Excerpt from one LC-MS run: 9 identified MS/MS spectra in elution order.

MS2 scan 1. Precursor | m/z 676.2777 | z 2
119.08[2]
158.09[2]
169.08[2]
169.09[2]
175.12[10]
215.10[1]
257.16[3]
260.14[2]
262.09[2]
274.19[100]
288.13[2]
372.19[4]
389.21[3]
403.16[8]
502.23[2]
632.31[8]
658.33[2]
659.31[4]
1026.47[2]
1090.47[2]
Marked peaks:
* 175.12 = y1 +R
* 502.23 = y8 2+
* 1090.47 = y9 +S
* 262.09 = b2 +TC(+57.02)
* 158.09 = y1-NH3
* 1026.47 = y9-CH4SO
Peptide: TC(+57.02)STC(+57.02)SM(+15.99)FVSR (prob. 90%)
Mods: carbamidomethylation on C2, carbamidomethylation on C5 and oxidation on M7 | Calculated mass: 1350.5366 Da | Explained intensity: 12% | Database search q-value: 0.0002 | Protein: Predicted regulator of rRNA gene transcription (MYB-binding protein) (A0A0F7SIG4) | Location: 1017-1027 | Observed mass: 1350.541 Da

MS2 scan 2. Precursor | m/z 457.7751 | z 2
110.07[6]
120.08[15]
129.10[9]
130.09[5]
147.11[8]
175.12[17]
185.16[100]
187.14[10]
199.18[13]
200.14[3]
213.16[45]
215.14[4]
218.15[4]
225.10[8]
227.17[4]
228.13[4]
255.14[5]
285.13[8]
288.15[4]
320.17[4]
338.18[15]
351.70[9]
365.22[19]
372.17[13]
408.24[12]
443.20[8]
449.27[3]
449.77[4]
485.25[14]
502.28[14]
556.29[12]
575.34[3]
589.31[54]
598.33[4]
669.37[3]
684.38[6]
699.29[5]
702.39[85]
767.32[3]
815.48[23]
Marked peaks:
* 147.11 = y1 +K
* 218.15 = y2 +A
* 365.22 = y3 +F
* 502.28 = y4 +H
* 589.31 = y5 +S
* 702.39 = y6 +I
* 351.70 = y6 2+
* 815.48 = y7 +L
* 408.24 = y7 2+
* 213.16 = b2 +VL
* 129.10 = y1-H2O
* 130.09 = y1-NH3
* 200.14 = y2-H2O
* 485.25 = y4-NH3
* 684.38 = y6-H2O
* 185.16 = a2
* 199.18 = int. LI-CO
* 225.10 = int. SH
* 227.17 = int. LI
* 285.13 = int. HF
* 320.17 = int. ISH-H2O
* 338.18 = int. ISH
* 372.17 = int. SHF
* 443.20 = int. SHFA
* 110.07 = imm(H)
* 120.08 = imm(F)
Peptide: VLISHFAK (prob. 99%)
Mods: none | Calculated mass: 913.5385 Da | Explained intensity: 86% | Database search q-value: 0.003 | Protein: ER membrane protein complex subunit 1 (A0A0F7SGE8) | Location: 289-296 | Observed mass: 913.536 Da

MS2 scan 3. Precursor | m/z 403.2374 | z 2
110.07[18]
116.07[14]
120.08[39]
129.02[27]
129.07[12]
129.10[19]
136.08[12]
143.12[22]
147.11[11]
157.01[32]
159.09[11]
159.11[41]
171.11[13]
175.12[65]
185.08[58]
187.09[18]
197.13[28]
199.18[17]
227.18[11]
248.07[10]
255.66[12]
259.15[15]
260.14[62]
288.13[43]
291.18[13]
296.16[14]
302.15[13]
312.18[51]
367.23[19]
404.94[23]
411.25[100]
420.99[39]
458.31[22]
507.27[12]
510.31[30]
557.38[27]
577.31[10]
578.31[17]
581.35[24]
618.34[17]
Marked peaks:
* 175.12 = y1 +R
* 312.18 = y2 +H
* 411.25 = y3 +V
* 510.31 = y4 +V
* 255.66 = y4 2+
* 581.35 = y5 +A
* 291.18 = y5 2+
* 296.16 = b3 +(-17.03)-QLA
* 197.13 = a2
* 110.07 = imm(H)
Peptide: (-17.03)-QLAVVHR (prob. 99%)
Mods: cyclisation to pyroglutamate on the N-terminus | Calculated mass: 804.4606 Da | Explained intensity: 34% | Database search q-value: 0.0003 | Protein: Ribosomal protein L15 (A0A0F7SEZ5) | Location: 32-38 | Observed mass: 804.460 Da

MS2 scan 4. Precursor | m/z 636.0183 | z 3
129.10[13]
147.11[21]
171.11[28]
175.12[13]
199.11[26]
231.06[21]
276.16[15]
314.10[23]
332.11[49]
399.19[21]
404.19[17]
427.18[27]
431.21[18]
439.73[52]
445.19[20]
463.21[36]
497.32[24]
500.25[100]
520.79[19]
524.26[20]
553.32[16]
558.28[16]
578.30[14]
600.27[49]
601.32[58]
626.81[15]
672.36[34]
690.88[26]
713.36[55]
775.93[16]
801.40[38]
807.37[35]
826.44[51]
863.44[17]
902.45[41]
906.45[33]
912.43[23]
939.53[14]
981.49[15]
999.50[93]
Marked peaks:
* 175.12 = y1 +R
* 497.32 = y4 +PPK
* 690.88 = y11 2+
* 775.93 = y13 2+ +AV
Peptide: LNQAVWGQGVK(+114.04)NPPKR (prob. 85%); else anything else (prob. 15%)
Mods: a diglycine remnant of ubiquitin on K11 | Calculated mass: 1905.0333 Da | Explained intensity: 7% | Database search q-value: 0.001 | Protein: 60s ribosomal protein l31 (A0A0F7SMD5) | Location: 126-141 | Observed mass: 1905.033 Da
Apparently also in the isolation window: DDTLLLHGSGDK, charge 2, m/z 635.82; its peaks: y1 147.11, b2 231.06, b3 332.11, b4 445.19, y5 463.21, b5 558.28, y6 600.27, y7 713.36, y8 826.44, y9 939.53

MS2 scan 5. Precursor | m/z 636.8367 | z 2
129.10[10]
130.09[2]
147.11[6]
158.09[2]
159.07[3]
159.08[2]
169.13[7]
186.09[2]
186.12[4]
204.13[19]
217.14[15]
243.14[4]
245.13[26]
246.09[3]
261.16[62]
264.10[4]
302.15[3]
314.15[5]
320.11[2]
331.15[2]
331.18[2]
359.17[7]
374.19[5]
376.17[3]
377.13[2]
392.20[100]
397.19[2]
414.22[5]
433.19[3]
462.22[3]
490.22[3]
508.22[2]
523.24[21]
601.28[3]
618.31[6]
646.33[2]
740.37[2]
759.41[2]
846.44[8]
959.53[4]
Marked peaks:
* 646.33 = y6
* 759.41 = y7 +I
* 846.44 = y8 +S
* 959.53 = y9 +I
* 186.09 = b2 +NA
* 314.15 = b3 +Q
* 158.09 = a2
Peptide: NAQISINNSVGR (prob. 90%)
Mods: none | Calculated mass: 1271.6582 Da | Explained intensity: 7% | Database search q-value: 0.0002 | Protein: non-chaperonin molecular chaperone ATPase (A0A0F7ST05) | Location: 502-513 | Observed mass: 1271.659 Da

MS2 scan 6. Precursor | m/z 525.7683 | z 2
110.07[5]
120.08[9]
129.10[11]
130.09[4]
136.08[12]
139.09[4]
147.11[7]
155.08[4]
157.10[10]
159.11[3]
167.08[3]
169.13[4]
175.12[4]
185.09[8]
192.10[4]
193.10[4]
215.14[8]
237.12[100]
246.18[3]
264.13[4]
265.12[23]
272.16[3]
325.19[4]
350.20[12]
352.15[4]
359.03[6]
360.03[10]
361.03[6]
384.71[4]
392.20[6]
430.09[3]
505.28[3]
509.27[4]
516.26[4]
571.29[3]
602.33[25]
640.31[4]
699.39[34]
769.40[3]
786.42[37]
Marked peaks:
* 147.11 = y1 +K
* 392.20 = y3 +NM
* 505.28 = y4 +L
* 602.33 = y5 +P
* 699.39 = y6 +P
* 350.20 = y6 2+
* 786.42 = y7 +S
* 265.12 = b2 +TY
* 352.15 = b3 +S
* 129.10 = y1-H2O
* 130.09 = y1-NH3
* 769.40 = y7-NH3
* 384.71 = y7-H2O 2+
* 237.12 = a2
* 157.10 = int. SP-CO
* 167.08 = int. SP-H2O
* 185.09 = int. SP
* 325.19 = int. PLN
* 136.08 = imm(Y)
Peptide: TYSPPLNMK (prob. 99%)
Mods: none | Calculated mass: 1049.5216 Da | Explained intensity: 76% | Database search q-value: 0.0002 | Protein: Threonine dehydratase (A0A0F7SN58) | Location: 66-74 | Observed mass: 1049.522 Da

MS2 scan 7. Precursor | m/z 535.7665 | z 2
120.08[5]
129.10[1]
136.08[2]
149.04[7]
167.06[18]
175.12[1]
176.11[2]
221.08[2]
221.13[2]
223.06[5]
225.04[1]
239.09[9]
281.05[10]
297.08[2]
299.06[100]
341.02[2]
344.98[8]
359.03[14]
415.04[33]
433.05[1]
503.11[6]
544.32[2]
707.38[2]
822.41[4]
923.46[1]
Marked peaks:
* 175.12 = y1 +R
* 544.32 = y5
* 707.38 = y6 +Y
* 822.41 = y7 +D
* 923.46 = y8 +T
* 221.13 = a2
* 120.08 = imm(F)
* 136.08 = imm(Y)
Peptide: FTDYAQLGR (prob. 90%)
Mods: none | Calculated mass: 1069.5193 Da | Explained intensity: 8% | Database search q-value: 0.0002 | Protein: Eukaryotic peptide chain release factor GTP-binding subunit (A0A0F7SH46) | Location: 695-703 | Observed mass: 1069.518 Da

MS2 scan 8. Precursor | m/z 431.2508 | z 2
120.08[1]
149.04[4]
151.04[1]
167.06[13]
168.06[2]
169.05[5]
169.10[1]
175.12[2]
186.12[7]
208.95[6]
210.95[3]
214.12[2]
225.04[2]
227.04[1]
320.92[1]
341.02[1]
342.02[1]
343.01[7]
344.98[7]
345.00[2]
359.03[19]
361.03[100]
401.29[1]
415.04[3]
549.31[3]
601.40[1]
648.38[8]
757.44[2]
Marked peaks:
* 175.12 = y1 +R
* 549.31 = y4 +NFL
* 648.38 = y5 +V
* 214.12 = b2 +NV
* 186.12 = a2
* 120.08 = imm(F)
Peptide: NVVNFLR (prob. 90%)
Mods: none | Calculated mass: 860.4868 Da | Explained intensity: 11% | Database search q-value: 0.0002 | Protein: Translocation protein SEC62 (A0A0F7SE39) | Location: 36-42 | Observed mass: 860.487 Da

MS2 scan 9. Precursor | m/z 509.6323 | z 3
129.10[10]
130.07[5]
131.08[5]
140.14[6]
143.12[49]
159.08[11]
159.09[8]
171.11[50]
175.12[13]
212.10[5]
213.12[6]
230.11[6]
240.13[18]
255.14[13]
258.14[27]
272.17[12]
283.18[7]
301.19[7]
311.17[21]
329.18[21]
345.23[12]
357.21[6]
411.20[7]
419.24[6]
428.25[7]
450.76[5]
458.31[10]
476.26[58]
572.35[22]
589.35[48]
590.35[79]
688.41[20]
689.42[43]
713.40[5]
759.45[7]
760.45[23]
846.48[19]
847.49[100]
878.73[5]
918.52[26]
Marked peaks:
* 175.12 = y1 +R
* 345.23 = y3 +AV
* 458.31 = y4 +L
* 572.35 = y5 +N
* 357.21 = b3 +KLD
* 713.40 = b6 +VAW
* 159.09 = imm(W)
Peptide: KLDVAWK(+114.04)NLAVR (prob. 90%)
Mods: a diglycine remnant of ubiquitin on K7 | Calculated mass: 1525.8729 Da | Explained intensity: 9% | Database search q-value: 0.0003 | Protein: Abc transporter (A0A0F7SPL0) | Location: 140-151 | Observed mass: 1525.875 Da
Apparently also in the isolation window: VASAVLGFPR, charge 2, m/z 508.80; its peaks: b2 171.11, b3 258.14, y2 272.17, b4 329.18, y3 419.24, b5 428.25, y4 476.26, y5 589.35, y6 688.41, y7 759.45, y8 846.48

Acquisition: The sample originates from Phaffia rhodozyma. Proteins were extracted from 12 h cultures in urea buffer, alkylated with iodoacetamide, digested with trypsin and desalted on C18. K-ε-GG peptides were enriched by antibody. Analysis used nanoLC C18 on a Q Exactive HF-X in positive mode, DDA top20 with HCD. The sample: strain: CBS 6938; genotype: wild type; material: cells; time: 12 h culture; extract: K-ε-GG ubiquitin remnant peptide enrichment. Peptides were generated by digestion with trypsin. For these measurements the instrument was Q Exactive HF-X and fragmentation was done by HCD.